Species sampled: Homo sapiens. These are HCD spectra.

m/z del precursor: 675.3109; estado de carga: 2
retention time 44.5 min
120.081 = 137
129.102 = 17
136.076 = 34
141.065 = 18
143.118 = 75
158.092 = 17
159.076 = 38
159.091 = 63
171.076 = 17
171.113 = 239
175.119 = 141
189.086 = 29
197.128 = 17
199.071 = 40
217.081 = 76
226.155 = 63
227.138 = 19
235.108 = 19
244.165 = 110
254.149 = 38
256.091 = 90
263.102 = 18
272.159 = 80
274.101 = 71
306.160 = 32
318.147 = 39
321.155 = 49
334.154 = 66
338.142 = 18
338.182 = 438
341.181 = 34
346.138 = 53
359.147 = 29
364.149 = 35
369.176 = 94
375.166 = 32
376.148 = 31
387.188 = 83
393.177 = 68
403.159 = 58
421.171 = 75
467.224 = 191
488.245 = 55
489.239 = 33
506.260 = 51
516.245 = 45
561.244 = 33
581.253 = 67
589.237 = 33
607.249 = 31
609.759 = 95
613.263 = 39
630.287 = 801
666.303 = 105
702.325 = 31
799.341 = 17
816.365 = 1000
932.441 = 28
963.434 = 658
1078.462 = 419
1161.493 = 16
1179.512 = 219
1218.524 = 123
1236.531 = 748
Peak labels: Imm-F at 120.081, Imm-Y at 136.076, int(GT-H2O) at 141.065, a2 at 143.118, y1-NH3 at 158.092, int(GT) at 159.076, Imm-W at 159.091, b2 at 171.113, y1 at 175.119, int(TD-CO) at 189.086, int(TD-H2O) at 199.071, int(TD) at 217.081, int(DF-CO) at 235.108, a3 at 244.165, b3-H2O at 254.149, int(GTD-H2O) at 256.091, int(DF) at 263.102, b3 at 272.159, int(GTD) at 274.101, int(FW-CO) at 306.160, y2-NH3 at 321.155, int(FW) at 334.154, y2 at 338.182, int(TDF-H2O) at 346.138, int(TDF) at 364.149, b4-H2O at 369.176, b4 at 387.188, int(GTDF) at 421.171, y3 at 467.224, b5-H2O at 516.245, y8-H2O++ at 581.253, y9-H2O++ at 609.759, y4-NH3 at 613.263, y4 at 630.287, precursor-H2O++ at 666.303, b6-H2O at 702.325, y5-NH3 at 799.341, y5 at 816.365, y6 at 963.434, y7 at 1078.462, y8-H2O at 1161.493, y8 at 1179.512, y9-H2O at 1218.524, y9 at 1236.531
Match: IGTDFWYEYR
Estimated probability: 99%
Competing matches: none
Modifications: none
Elemental formula: C65H84N14O18
Error: -1.2 ppm
Bond coverage: 9 of 9
From protein: Claudin domain-containing protein 1 (CLDND1, Q9NY35)
Location: 27-36
Taxon: Homo sapiens
Neutral mass: 1348.607 Da
Order taken from the database: none